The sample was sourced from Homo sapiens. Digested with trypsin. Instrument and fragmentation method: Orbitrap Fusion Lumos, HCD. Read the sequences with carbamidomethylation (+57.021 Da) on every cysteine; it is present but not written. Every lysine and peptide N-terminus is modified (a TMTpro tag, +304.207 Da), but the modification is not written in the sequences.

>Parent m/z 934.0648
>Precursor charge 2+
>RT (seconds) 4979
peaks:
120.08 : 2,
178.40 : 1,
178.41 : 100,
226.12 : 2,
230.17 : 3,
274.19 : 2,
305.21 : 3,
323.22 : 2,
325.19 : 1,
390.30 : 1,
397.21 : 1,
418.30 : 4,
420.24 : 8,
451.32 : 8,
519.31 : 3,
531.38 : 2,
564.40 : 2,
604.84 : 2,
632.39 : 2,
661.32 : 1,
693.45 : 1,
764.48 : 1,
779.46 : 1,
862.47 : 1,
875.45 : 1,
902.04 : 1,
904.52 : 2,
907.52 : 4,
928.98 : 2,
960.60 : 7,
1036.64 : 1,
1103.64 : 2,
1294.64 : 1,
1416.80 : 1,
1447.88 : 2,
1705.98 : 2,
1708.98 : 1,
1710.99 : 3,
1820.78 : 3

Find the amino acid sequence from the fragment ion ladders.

In neutral form, the 2+ precursor at m/z 934.0648 has a mass of 1866.115 Da.

In the y series, reading runs from the C-terminus and begins at water plus a proton (19.018):
y1 451.32: +432.30 = K(+304.21)
y2 564.40: +113.08 = L/I
y3 693.45: +129.05 = E
y4 764.48: +71.03 = A
y6 960.60: +196.12 = possibly P + V
y? 1447.88: +487.28 = a gap of unknown composition
Taking the last y ion from MH+ leaves 419.24 = perhaps D, after taking off the terminal +304.21

Here is the b series, read from the N-terminus and starting from a proton (1.007):
b1 420.24: +419.23 = perhaps D, after taking off the terminal +304.21
b2 519.31: +99.07 = V
b3 632.39: +113.08 = L/I
b4 779.46: +147.07 = F
b5 907.52: +128.06 = Q
b7 1103.64: +196.12 = possibly P + V
b? 1416.80: +313.16 = a gap of unknown composition
Interval from the last b ion to the full peptide (MH+ less H2O): 432.31 = K(+304.21)

So far the sequence reads <419.23>VLFQ<196.12>AELK, with masses in place of the unread parts. Leu and Ile weigh the same, so both are written L.

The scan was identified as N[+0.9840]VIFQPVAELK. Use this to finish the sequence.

419.23 Da is [+304.2071]-N[+0.9840], whose residues add up to 419.234.
196.12 Da is PV, whose residues add up to 196.121.
The whole peptide comes to 1866.111 Da, against 1866.115 measured.

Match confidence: confident, 99%
Fragment annotation: 451.32 (y1), 564.40 (y2), 693.45 (y3), 764.48 (y4), 960.60 (y6), 1447.88 (y10), 420.24 (b1), 519.31 (b2), 632.39 (b3), 779.46 (b4), 907.52 (b5), 1103.64 (b7), 1416.80 (b10), 325.19 (internal QPV), 397.21 (internal PVAE), 120.08 (Imm-F), 305.21 (intact tag)